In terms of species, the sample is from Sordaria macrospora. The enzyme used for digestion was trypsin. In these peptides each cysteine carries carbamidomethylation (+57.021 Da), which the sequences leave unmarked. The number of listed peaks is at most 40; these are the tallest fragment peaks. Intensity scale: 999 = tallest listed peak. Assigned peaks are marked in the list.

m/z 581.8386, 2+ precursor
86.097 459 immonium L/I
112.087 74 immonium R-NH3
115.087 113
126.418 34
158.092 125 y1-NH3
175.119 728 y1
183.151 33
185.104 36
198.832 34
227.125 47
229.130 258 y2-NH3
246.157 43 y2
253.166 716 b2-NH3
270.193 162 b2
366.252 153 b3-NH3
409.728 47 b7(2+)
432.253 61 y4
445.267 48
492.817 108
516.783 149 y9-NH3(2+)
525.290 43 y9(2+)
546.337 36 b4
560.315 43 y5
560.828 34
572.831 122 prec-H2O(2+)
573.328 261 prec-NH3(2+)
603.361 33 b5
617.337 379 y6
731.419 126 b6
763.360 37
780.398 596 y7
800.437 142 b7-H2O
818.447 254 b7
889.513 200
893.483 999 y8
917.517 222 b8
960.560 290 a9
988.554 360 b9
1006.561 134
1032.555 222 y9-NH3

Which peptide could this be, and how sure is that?
1. IRLYGQSVAR, very strong

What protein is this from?
Rab GDP dissociation inhibitor (SMACR_01701, A0A8S9A132), residues 221 to 230.

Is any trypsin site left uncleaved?
Count: 1. Location: after R2.

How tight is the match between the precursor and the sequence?
Using the theoretical m/z of 581.8382, one obtains an error of +0.7 ppm.